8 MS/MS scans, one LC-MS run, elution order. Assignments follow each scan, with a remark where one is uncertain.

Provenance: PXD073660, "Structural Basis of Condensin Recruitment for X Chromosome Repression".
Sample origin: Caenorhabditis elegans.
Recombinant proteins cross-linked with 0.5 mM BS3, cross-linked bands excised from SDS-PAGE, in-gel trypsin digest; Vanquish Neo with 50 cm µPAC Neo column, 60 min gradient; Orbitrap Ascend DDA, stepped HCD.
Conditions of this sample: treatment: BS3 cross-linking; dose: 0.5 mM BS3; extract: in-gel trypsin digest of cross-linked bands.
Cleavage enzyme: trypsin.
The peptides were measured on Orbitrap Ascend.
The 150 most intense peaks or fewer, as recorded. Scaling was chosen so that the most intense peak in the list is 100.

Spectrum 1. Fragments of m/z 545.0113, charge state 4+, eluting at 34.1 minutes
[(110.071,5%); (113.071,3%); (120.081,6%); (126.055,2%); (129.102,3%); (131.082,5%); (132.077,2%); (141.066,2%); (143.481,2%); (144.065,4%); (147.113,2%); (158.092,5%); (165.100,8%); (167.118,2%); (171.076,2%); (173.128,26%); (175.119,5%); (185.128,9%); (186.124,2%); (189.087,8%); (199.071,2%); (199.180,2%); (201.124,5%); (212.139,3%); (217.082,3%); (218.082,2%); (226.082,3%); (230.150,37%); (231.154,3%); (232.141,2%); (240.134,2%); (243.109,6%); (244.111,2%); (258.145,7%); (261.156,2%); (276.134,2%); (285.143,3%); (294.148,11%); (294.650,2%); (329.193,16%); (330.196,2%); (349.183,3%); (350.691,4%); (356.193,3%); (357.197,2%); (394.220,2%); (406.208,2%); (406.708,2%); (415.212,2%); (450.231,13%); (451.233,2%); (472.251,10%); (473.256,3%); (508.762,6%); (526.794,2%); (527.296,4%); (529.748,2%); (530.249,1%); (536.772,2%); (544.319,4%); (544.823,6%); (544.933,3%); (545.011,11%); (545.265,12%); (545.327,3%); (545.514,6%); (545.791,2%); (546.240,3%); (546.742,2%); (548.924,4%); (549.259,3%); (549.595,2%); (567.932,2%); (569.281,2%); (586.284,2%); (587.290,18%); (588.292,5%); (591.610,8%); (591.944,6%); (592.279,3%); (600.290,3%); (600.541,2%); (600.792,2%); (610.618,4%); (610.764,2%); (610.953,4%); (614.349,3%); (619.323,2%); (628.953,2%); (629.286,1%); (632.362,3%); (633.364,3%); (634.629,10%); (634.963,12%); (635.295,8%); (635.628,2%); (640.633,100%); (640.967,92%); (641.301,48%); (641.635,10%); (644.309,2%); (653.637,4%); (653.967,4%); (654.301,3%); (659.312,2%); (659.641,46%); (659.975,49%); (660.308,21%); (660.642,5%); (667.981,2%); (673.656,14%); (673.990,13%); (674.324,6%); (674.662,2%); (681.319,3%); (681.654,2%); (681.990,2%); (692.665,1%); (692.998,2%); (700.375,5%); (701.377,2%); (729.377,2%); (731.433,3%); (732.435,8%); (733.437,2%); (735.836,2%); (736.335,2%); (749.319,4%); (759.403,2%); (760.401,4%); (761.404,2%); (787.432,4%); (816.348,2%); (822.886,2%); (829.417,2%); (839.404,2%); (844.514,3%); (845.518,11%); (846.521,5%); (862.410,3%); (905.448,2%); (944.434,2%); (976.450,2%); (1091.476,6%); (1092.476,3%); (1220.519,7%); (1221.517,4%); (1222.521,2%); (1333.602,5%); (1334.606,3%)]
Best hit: (cam)-TVFQSRDDINDEIHTSSR (prob. 75%) or anything else (prob. 25%)
Fragment assignments: immonium H 110.071, immonium F 120.081, a1 131.082, y1-NH3 158.092, internal TS-H2O 171.076, y1 175.119, internal TS 189.087, a2 230.150, a2 M+1 231.154, b2-H2O 240.134, b2 258.145, internal FQ 276.134, y5-H2O^2 285.143, y5^2 294.148, y5^2 M+1 294.650, y3 349.183, y6^2 350.691, y7-H2O^2 406.208, y7-H2O^2 M+1 406.708, y7^2 415.212, y4 450.231, y4 M+1 451.233, y9^2 529.748, y9^2 M+1 530.249, parent^4 545.011, parent^4 M+1 545.265, parent^4 M+2 545.514, y14^3 548.924, y14^3 M+1 549.259, y14^3 M+2 549.595, y5-H2O 569.281, y10^2 586.284, y5 587.290, y5 M+1 588.292, y15^3 591.610, y15^3 M+1 591.944, y15^3 M+2 592.279, y16^3 640.633, y16^3 M+1 640.967, y16^3 M+2 641.301, y16^3 M+3 641.635, y17^3 673.656, y17^3 M+1 673.990, y17^3 M+2 674.324, y17^3 M+3 674.662, y6 700.375, y6 M+1 701.377, y14^2 822.886, y7 829.417

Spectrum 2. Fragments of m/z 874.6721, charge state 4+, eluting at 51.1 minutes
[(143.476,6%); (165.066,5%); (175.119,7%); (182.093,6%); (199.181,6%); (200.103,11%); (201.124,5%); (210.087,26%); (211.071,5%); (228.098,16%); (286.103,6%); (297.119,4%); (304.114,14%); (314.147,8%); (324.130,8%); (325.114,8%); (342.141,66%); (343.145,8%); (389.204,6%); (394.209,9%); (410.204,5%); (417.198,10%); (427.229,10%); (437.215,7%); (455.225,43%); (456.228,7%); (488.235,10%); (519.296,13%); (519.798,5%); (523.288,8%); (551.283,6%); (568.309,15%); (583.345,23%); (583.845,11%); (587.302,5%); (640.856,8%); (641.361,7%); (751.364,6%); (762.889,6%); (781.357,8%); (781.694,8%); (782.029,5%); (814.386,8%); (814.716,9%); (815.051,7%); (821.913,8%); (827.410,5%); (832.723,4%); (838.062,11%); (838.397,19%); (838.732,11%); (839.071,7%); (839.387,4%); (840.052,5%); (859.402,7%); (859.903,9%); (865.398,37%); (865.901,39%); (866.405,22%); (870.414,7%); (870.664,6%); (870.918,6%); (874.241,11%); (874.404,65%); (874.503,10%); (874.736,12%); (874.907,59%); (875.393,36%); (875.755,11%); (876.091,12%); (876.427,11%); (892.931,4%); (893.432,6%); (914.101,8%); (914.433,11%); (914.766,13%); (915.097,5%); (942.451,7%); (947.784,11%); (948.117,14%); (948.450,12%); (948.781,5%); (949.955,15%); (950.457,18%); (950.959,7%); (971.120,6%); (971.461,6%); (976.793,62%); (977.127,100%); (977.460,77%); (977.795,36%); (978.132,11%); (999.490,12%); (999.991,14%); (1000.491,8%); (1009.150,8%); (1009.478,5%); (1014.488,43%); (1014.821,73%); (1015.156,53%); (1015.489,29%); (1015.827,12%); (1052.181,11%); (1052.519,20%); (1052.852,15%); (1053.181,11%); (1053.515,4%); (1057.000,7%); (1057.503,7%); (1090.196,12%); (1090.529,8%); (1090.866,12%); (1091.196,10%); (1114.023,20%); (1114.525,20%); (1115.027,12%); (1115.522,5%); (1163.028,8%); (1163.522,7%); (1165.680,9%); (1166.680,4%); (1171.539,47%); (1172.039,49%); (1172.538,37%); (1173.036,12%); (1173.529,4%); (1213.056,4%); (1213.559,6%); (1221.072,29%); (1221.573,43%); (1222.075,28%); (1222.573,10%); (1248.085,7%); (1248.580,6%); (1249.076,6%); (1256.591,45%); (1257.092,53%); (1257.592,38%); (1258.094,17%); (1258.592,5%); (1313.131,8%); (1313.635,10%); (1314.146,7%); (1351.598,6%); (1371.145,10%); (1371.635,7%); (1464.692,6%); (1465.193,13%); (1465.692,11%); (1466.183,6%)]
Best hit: no peptide assigned

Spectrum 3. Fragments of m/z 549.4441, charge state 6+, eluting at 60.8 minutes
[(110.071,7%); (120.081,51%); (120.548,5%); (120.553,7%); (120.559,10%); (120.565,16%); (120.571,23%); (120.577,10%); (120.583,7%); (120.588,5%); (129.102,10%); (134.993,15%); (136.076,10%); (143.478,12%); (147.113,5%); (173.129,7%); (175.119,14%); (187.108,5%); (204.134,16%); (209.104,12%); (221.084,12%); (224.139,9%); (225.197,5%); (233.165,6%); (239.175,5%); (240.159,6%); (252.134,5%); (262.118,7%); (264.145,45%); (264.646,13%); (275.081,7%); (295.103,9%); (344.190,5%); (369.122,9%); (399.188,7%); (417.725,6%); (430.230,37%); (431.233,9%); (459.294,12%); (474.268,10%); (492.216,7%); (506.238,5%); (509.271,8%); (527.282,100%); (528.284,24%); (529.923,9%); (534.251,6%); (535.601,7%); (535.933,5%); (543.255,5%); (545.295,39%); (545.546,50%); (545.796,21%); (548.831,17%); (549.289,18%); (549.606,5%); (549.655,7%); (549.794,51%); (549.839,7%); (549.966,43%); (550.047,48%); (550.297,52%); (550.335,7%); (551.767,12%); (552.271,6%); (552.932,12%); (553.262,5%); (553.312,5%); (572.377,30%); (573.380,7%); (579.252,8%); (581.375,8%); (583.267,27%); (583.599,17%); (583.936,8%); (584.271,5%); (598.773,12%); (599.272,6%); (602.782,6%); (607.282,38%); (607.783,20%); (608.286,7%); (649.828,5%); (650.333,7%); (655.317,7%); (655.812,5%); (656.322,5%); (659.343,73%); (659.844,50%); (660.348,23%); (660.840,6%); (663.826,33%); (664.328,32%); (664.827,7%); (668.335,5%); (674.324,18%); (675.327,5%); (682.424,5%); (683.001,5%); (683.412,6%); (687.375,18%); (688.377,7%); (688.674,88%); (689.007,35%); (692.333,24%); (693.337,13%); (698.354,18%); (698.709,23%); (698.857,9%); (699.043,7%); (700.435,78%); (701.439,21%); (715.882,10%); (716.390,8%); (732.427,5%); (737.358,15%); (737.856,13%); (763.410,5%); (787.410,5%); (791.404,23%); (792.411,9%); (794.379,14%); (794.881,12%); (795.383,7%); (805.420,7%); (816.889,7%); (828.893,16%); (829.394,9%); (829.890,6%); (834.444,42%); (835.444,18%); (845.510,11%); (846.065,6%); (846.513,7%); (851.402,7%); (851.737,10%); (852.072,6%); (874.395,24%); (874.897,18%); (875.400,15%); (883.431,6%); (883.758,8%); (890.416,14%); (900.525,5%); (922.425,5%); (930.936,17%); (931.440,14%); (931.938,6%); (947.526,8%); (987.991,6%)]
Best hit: AHESVNKDFGQIFNC(cam)LLPDAHASLVPPEGK with an M+1 precursor (prob. 99%)
Molecular formula: C146H224N40O45S | Matched intensity: 42%
Fragment assignments: immonium H 110.071, immonium F 120.081, y1-H2O 129.102, y1 147.113, y2-NH3 187.108, y2 204.134, b2 209.104, internal FN 262.118, y5^2 264.145, y5^2 M+1 264.646, internal NC(cam) 275.081, y4 430.230, y4 M+1 431.233, internal PDAHA 492.216, b5-H2O 506.238, y5-H2O 509.271, y5 527.282, y5 M+1 528.284, b14^3 529.923, b10-H2O^2 534.251, b10^2 543.255, internal PDAHAS 579.252, b15^3 583.267, b15^3 M+1 583.599, b15^3 M+2 583.936, b15^3 M+3 584.271, b11-NH3^2 598.773, b11-NH3^2 M+1 599.272, b11^2 607.282, b11^2 M+1 607.783, b11^2 M+2 608.286, y13-H2O^2 650.333, b12-NH3^2 655.317, b12-NH3^2 M+1 655.812, y13^2 659.343, y13^2 M+1 659.844, y13^2 M+2 660.348, b12^2 663.826, b12^2 M+1 664.328, b12^2 M+2 664.827, y14^2 715.882, y14^2 M+1 716.390, b13^2 737.358, b13^2 M+1 737.856, b14^2 794.379, b14^2 M+1 794.881, b14^2 M+2 795.383, b23^3 851.402, b23^3 M+1 851.737, b23^3 M+2 852.072, b15^2 874.395, b15^2 M+1 874.897, b15^2 M+2 875.400, b16-NH3^2 922.425, b16^2 930.936, b16^2 M+1 931.440, b16^2 M+2 931.938

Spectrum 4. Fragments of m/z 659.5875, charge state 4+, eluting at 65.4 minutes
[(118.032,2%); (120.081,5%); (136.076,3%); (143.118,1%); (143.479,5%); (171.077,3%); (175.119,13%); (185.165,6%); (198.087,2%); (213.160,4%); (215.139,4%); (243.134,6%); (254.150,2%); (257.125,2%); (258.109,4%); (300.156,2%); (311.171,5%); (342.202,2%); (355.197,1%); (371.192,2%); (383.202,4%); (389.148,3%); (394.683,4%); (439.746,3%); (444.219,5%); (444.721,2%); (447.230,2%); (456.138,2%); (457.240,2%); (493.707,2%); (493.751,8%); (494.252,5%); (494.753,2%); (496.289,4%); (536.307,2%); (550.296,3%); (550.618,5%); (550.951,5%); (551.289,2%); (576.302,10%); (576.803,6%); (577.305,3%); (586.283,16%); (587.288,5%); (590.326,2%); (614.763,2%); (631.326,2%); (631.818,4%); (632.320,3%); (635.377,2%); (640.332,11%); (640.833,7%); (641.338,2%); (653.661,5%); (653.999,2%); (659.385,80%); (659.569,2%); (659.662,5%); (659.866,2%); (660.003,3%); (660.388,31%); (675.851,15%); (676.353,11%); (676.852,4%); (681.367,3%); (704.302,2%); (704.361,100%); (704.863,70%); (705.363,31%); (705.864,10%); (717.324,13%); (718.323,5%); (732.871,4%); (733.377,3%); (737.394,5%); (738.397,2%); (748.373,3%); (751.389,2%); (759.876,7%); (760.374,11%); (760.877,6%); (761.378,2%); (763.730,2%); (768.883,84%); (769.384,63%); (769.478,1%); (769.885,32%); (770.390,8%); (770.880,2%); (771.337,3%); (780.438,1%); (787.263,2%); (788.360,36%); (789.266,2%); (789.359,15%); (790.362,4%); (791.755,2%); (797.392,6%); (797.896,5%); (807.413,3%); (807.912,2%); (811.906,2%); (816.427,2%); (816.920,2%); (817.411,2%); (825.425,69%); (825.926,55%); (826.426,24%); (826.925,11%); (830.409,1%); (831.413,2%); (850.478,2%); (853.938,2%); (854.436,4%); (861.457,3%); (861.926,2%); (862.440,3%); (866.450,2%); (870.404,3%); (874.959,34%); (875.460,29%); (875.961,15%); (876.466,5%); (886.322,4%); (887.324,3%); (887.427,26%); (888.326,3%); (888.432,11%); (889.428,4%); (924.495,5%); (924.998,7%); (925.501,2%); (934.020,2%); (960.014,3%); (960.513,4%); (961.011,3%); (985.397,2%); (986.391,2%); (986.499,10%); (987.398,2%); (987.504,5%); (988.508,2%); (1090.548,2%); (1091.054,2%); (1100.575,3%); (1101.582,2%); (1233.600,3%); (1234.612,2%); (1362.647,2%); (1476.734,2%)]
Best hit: (cam)-ASIQEMAVVLEGAQC(cam)IIGYRVDR (prob. 70%) or anything else (prob. 30%)
Fragment assignments: immonium Y 136.076, y1 175.119, internal VL-CO 185.165, b2-H2O 198.087, internal VL 213.160, internal LE-CO 215.139, internal LE 243.134, internal GAQ 257.125, internal QE 258.109, internal LEG 300.156, b3-H2O 311.171, internal VLE 342.202, internal IQE 371.192, y6^2 383.202, internal QEM 389.148, y7^2 439.746, b4 457.240, y8^2 496.289, y14^3 550.618, y14^3 M+1 550.951, y14^3 M+2 551.289, y9^2 576.302, y9^2 M+1 576.803, y9^2 M+2 577.305, b5 586.283, b5 M+1 587.288, y10-H2O^2 631.326, y10-NH3^2 631.818, y10-NH3^2 M+1 632.320, y10^2 640.332, y10^2 M+1 640.833, y10^2 M+2 641.338, y11^2 675.851, y11^2 M+1 676.353, y11^2 M+2 676.852, y12^2 704.361, y12^2 M+1 704.863, y12^2 M+2 705.363, y12^2 M+3 705.864, b6 717.324, b6 M+1 718.323, y6-NH3 748.373, y13-H2O^2 759.876, y13-NH3^2 760.374, y13-NH3^2 M+1 760.877, y13-NH3^2 M+2 761.378, y13^2 768.883, y13^2 M+1 769.384, y13^2 M+2 769.885, y13^2 M+3 770.390, b7-NH3 771.337, b7 788.360, b7 M+1 789.359, b7 M+2 790.362, y21^3 807.413, y14-H2O^2 816.427, y14^2 825.425, y14^2 M+1 825.926, y14^2 M+2 826.426, y14^2 M+3 826.925, y7-NH3 861.457, y15-NH3^2 866.450, b8-NH3 870.404, y15^2 874.959, y15^2 M+1 875.460, y15^2 M+2 875.961, y15^2 M+3 876.466, b8 887.427, b8 M+1 888.432, b8 M+2 889.428, y16^2 924.495, y16^2 M+1 924.998, y16^2 M+2 925.501, y17^2 960.014, y17^2 M+1 960.513, y17^2 M+2 961.011, b9 986.499, b9 M+1 987.504, b9 M+2 988.508

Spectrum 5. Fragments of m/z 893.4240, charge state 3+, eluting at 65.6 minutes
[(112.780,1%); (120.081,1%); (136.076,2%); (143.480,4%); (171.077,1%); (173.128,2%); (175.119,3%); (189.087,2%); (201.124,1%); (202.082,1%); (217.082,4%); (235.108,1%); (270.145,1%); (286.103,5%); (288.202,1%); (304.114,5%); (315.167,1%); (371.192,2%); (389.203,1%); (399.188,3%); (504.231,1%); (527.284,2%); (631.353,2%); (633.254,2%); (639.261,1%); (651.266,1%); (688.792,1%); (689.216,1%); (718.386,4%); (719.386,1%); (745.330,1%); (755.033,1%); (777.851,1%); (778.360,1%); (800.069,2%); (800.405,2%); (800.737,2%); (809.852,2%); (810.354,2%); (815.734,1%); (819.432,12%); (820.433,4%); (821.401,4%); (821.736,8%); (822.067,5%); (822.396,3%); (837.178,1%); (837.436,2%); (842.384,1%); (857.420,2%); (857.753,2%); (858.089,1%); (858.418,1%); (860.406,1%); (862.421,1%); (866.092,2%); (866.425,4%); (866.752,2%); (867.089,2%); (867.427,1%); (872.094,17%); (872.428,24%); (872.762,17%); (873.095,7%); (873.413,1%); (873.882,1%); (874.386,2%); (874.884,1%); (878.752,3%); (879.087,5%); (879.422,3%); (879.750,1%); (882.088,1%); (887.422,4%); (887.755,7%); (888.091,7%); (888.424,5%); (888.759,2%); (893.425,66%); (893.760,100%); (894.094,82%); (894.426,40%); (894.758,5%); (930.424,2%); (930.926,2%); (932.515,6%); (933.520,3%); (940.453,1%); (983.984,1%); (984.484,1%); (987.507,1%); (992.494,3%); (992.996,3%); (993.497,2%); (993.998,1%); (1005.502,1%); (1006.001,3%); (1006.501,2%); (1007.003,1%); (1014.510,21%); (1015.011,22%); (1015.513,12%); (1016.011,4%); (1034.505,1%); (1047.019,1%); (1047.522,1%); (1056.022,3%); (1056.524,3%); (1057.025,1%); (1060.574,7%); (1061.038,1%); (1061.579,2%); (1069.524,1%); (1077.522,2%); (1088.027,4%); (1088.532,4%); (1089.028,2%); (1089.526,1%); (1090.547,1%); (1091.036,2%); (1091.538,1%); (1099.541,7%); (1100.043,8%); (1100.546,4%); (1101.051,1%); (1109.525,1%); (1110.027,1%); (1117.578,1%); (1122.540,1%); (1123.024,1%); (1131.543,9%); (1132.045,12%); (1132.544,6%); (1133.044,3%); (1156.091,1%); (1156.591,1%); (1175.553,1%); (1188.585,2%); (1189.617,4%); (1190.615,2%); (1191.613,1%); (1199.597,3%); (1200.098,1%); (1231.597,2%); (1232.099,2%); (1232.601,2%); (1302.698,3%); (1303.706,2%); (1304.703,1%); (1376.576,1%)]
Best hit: none found

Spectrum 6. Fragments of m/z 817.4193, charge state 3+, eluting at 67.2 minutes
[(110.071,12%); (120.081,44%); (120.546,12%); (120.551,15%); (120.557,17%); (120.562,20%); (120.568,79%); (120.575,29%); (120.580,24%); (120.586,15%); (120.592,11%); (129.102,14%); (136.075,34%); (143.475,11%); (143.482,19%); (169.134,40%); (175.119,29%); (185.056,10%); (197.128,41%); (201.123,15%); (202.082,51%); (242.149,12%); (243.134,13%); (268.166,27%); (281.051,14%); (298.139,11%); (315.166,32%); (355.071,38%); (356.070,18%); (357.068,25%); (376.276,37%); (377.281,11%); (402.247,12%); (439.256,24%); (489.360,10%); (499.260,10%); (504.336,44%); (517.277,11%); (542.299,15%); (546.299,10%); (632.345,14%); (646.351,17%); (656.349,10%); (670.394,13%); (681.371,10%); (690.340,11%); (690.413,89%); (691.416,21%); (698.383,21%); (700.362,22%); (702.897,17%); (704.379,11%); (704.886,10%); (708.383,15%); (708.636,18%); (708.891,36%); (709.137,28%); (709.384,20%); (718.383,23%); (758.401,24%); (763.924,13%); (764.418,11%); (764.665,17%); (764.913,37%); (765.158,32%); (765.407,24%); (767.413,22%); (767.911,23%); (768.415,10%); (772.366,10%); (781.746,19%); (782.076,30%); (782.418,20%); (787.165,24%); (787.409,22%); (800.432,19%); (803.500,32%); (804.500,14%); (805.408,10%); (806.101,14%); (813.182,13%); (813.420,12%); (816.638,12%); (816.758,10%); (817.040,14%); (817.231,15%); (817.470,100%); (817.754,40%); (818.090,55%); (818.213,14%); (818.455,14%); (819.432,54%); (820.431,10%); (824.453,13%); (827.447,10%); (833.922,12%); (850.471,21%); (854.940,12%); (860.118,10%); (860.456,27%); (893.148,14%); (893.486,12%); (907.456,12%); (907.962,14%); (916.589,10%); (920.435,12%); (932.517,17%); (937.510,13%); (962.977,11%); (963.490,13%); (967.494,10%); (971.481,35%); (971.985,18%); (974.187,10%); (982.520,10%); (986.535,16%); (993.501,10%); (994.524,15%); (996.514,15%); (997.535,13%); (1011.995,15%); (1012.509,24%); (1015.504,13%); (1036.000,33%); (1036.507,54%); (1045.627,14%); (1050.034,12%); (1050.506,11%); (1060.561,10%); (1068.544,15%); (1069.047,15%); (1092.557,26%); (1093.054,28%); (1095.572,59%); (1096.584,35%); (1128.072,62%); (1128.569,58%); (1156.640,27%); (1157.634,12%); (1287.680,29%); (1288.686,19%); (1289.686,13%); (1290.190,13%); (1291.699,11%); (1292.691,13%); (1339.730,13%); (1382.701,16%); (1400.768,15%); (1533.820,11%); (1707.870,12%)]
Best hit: unidentified

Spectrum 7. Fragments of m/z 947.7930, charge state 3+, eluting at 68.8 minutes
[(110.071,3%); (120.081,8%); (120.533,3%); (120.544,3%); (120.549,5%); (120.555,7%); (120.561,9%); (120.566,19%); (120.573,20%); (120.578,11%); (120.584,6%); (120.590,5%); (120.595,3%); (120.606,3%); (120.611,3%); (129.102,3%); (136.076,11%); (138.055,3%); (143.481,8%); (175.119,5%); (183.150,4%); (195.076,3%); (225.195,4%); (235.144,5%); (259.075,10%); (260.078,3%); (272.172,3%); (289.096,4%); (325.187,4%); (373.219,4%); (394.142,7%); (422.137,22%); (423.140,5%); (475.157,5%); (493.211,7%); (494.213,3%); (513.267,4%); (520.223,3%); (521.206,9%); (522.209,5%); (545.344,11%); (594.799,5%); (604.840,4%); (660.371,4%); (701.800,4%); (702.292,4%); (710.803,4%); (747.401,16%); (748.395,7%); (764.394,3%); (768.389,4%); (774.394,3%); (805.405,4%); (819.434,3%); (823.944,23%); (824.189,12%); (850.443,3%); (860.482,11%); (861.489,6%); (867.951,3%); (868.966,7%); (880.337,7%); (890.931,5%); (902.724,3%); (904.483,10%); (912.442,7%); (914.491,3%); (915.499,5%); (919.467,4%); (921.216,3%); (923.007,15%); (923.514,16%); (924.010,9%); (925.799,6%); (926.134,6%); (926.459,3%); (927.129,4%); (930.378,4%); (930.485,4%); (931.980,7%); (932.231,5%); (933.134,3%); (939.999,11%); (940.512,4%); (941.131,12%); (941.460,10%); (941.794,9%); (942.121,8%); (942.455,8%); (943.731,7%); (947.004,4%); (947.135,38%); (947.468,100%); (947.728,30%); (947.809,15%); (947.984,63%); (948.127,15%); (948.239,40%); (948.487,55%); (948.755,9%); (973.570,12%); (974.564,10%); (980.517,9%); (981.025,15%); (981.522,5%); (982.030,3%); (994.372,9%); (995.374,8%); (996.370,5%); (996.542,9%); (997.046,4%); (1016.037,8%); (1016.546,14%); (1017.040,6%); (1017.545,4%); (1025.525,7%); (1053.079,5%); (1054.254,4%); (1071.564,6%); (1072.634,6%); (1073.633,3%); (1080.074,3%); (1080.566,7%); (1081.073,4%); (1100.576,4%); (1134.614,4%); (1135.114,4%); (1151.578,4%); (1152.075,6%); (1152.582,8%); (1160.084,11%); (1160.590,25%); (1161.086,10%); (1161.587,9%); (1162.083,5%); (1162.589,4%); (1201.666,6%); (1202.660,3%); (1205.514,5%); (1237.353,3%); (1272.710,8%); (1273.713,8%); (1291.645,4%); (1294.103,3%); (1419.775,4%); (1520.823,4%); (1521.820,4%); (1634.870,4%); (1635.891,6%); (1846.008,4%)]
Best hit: QMYVC(cam)Q(deam)ADPINTFAEVLISDLREK (prob. 50%) or Q(deam)MYVC(cam)QADPINTFAEVLISDLREK (prob. 25%) or anything else (prob. 25%)
Same sequence; the site is what is uncertain.
Fragment assignments for the first candidate: immonium F 120.081, y1-H2O 129.102, immonium Y 136.076, internal PIN 325.187, y4 545.344, y5 660.371, y6 747.401, y7 860.482, y7 M+1 861.489, y16-NH3^2 914.491, y16^2 923.007, y16^2 M+1 923.514, y16^2 M+2 924.010, y8 973.570, y17^2 980.517, y17^2 M+1 981.025, y17^2 M+2 981.522, y17^2 M+3 982.030, y18^2 1016.037, y18^2 M+1 1016.546, y18^2 M+2 1017.040, y18^2 M+3 1017.545, y19-H2O^2 1071.564, y9 1072.634, y9 M+1 1073.633, y19^2 1080.566, y19^2 M+1 1081.073, y20-H2O^2 1151.578, y20-NH3^2 1152.075, y20-NH3^2 M+1 1152.582, y20^2 1160.590, y20^2 M+1 1161.086, y20^2 M+2 1161.587, y20^2 M+3 1162.083, y10 1201.666, y10 M+1 1202.660, y11 1272.710, y11 M+1 1273.713, y22^2 1291.645, y12 1419.775, y13 1520.823, y13 M+1 1521.820, y14 1634.870

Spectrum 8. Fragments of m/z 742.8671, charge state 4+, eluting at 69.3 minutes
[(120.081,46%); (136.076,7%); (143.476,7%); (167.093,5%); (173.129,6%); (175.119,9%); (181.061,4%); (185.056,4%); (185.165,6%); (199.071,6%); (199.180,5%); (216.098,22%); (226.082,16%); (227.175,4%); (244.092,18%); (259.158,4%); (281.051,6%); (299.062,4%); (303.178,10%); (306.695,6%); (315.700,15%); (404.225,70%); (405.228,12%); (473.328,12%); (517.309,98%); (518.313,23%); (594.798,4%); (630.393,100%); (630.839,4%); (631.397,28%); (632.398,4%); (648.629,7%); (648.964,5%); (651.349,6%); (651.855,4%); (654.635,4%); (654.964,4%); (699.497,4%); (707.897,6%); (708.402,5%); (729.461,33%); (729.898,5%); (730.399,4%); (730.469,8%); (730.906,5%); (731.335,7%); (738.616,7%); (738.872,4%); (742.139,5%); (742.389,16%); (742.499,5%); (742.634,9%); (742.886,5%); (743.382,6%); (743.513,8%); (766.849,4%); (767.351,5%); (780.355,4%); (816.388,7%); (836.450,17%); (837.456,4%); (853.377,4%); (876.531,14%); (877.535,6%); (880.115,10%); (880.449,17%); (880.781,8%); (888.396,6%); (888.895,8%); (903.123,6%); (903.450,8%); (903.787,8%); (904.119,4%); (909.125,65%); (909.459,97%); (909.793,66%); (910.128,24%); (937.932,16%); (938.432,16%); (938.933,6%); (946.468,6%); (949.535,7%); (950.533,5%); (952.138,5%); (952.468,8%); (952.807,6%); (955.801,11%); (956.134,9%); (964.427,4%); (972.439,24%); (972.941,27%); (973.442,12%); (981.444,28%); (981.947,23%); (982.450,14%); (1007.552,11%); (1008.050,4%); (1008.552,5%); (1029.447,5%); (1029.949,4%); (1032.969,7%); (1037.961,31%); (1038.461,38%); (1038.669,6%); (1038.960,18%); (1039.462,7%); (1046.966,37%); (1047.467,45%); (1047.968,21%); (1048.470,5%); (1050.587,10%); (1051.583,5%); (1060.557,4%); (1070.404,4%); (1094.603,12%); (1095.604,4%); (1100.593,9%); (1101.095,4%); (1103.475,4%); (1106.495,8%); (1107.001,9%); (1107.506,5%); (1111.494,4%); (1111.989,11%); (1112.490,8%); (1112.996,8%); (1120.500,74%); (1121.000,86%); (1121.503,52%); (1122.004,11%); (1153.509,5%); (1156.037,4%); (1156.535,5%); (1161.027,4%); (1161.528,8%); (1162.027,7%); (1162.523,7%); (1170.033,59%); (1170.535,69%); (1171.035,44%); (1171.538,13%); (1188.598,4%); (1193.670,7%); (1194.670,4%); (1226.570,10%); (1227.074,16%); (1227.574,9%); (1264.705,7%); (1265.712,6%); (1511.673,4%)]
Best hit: NESGEDHSVDVELVH(cam)AVSMFVILTQR (prob. 90%)
Molecular formula: C127H202N36O44S | Matched intensity: 82%
Fragment assignments: immonium F 120.081, y1 175.119, internal IL-CO 199.180, a2 216.098, b2-H2O 226.082, internal IL 227.175, b2 244.092, y4^2 259.158, y2 303.178, y5-H2O^2 306.695, y5^2 315.700, y3 404.225, y3 M+1 405.228, y4 517.309, y4 M+1 518.313, y5 630.393, y5 M+1 631.397, y5 M+2 632.398, b18^3 654.635, b18^3 M+1 654.964, y6 729.461, y12^2 729.898, y12^2 M+1 730.399, y6 M+1 730.469, y12^2 M+2 730.906, parent-NH3^4 738.616, parent-NH3^4 M+1 738.872, b21^3 780.355, y7 876.531, y7 M+1 877.535, y23^3 880.115, y23^3 M+1 880.449, y23^3 M+2 880.781, b16^2 888.396, b16^2 M+1 888.895, y24^3 909.125, y24^3 M+1 909.459, y24^3 M+2 909.793, y24^3 M+3 910.128, b17^2 937.932, b17^2 M+1 938.432, b17^2 M+2 938.933, y25^3 952.138, y25^3 M+1 952.468, y25^3 M+2 952.807, b18-H2O^2 972.439, b18-H2O^2 M+1 972.941, b18-H2O^2 M+2 973.442, b18^2 981.444, b18^2 M+1 981.947, b18^2 M+2 982.450, b19-H2O^2 1037.961, b19-H2O^2 M+1 1038.461, b19-H2O^2 M+2 1038.960, b19-H2O^2 M+3 1039.462, b19^2 1046.966, b19^2 M+1 1047.467, b19^2 M+2 1047.968, b19^2 M+3 1048.470, b10 1070.404, y9 1094.603, y9 M+1 1095.604, y19^2 1100.593, y19^2 M+1 1101.095, b20-H2O^2 1111.494, b20-NH3^2 1111.989, b20-NH3^2 M+1 1112.490, b20-NH3^2 M+2 1112.996, b20^2 1120.500, b20^2 M+1 1121.000, b20^2 M+2 1121.503, b20^2 M+3 1122.004, b21-H2O^2 1161.027, b21-NH3^2 1161.528, b21-NH3^2 M+1 1162.027, b21-NH3^2 M+2 1162.523, b21^2 1170.033, b21^2 M+1 1170.535, b21^2 M+2 1171.035, b21^2 M+3 1171.538, y10 1193.670, y10 M+1 1194.670, b22^2 1226.570, b22^2 M+1 1227.074, b22^2 M+2 1227.574, y11 1264.705, y11 M+1 1265.712